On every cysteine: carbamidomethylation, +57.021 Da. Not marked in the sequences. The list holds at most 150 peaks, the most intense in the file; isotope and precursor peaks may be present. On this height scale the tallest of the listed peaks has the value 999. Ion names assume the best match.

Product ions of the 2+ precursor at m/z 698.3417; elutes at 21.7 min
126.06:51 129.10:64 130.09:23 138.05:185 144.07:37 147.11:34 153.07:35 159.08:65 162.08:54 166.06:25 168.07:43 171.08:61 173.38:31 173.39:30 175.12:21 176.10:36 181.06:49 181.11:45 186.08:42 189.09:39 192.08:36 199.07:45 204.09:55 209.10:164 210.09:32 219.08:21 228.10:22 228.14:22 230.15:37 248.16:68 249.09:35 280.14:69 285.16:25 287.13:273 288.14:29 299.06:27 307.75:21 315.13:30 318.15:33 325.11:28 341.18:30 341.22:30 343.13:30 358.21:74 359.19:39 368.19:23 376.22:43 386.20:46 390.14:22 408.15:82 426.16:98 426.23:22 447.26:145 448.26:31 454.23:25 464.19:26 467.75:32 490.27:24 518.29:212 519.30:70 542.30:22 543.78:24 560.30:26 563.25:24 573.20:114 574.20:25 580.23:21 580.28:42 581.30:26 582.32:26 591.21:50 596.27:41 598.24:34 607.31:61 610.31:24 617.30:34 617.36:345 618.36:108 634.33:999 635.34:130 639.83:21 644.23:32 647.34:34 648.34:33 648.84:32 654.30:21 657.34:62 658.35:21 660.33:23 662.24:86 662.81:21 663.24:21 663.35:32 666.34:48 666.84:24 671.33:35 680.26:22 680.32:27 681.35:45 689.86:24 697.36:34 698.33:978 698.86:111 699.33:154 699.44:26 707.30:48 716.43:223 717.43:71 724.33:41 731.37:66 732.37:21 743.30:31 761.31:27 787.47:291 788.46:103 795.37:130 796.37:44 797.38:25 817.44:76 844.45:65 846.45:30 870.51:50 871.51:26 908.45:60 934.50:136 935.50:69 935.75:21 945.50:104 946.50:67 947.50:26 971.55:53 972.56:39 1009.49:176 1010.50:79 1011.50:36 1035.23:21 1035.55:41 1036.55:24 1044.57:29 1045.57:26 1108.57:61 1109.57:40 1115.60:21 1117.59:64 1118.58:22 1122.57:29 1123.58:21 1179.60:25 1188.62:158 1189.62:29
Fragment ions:
147.11 → y1 +K
248.16 → y2 +T
376.22 → y3 +Q
447.26 → y4 +A
518.29 → y5 +A
617.36 → y6 +V
716.43 → y7 +V
787.47 → y8 +A
934.50 → y9 +M(ox)
467.75 → y9++
1035.55 → y10 +T
1122.57 → y11 +S
1179.60 → y12 +G
680.26 → b7
129.10 → y1-H2O
130.09 → y1-NH3
230.15 → y2-H2O
358.21 → y3-H2O
359.19 → y3-NH3
870.51 → y9-CH4SO
971.55 → y10-CH4SO
1115.60 → y12-CH4SO
581.30 → y12-H2O++
199.07 → b2-H2O
343.13 → b4-H2O
591.21 → b6-H2O
662.24 → b7-H2O
761.31 → b8-H2O
189.09 → a2
666.34 → p-CH4SO++
318.15 → internal M(ox)AV
341.22 → internal AVVA
448.26 → y4 M+1
519.30 → y5 M+1
618.36 → y6 M+1
663.24 → b7-H2O M+1
666.84 → p-CH4SO++ M+1
717.43 → y7 M+1
788.46 → y8 M+1
871.51 → y9-CH4SO M+1
935.50 → y9 M+1
972.56 → y10-CH4SO M+1
1036.55 → y10 M+1
1123.58 → y11 M+1
Leading candidate: ESGSTM(ox)AVVAAQTK (confident, 99%)
Calculated monoisotopic mass: 1394.6711 Da; Explained intensity: 30%; Bonds covered: 12 of 13; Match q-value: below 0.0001; Residues the ladder does not order: E1-S2

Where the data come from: Experimental condition: organism: human gut microbiota; material: fecal microbes (stool). Enzyme used for proteolysis: trypsin. Instrument: Orbitrap Fusion; fragmentation: HCD.